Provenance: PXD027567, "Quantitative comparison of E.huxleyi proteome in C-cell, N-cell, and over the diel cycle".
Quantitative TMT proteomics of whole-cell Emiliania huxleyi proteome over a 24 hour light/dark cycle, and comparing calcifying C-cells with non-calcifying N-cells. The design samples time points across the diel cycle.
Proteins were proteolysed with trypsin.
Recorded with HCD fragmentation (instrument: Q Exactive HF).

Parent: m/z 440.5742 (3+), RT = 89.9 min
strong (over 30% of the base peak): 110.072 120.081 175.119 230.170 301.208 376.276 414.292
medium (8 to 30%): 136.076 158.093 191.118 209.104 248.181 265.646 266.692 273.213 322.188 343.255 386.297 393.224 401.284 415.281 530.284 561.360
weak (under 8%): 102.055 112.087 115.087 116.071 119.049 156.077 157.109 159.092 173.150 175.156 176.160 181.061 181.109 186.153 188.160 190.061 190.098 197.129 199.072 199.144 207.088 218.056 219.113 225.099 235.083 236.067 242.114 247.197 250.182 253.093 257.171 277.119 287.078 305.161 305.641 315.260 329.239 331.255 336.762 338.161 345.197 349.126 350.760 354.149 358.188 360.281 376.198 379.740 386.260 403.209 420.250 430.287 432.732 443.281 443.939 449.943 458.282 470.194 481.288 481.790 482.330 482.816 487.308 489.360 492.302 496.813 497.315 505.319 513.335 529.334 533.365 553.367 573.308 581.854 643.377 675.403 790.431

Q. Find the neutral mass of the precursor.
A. First m/z − 1.00728, then × 3: 1318.701 Da.

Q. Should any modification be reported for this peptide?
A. Yes, it is modified: a TMT 6/10/11-plex tag on the N-terminus.

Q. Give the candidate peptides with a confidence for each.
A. (+229.16)-ALFNDHAFR
Assignment confidence: 0.99

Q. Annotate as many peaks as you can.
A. H immonium at 110.072, R-NH3 immonium at 112.087, F immonium at 120.081, y1-H2O at 157.109, y1-NH3 at 158.093, y1 at 175.119, internal HA-CO at 181.109, internal AF-CO at 191.118, internal HA at 209.104, internal AF at 219.113, internal DH-CO at 225.099, intact tag at 230.170, internal DH at 253.093, y4++ at 265.646, a1 at 273.213, b1 at 301.208, y2-NH3 at 305.161, y2 at 322.188, y3-NH3 at 376.198, a2 at 386.297, y3 at 393.224, b2 at 414.292, y4 at 530.284, a3 at 533.365, b3 at 561.360, b4 at 675.403, b5 at 790.431

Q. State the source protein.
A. Threonine synthase N-terminal domain-containing protein (EHUX00137_LOCUS35410, A0A6V2V148), residues 254 to 262 (not unique: other genes encoding it, 2).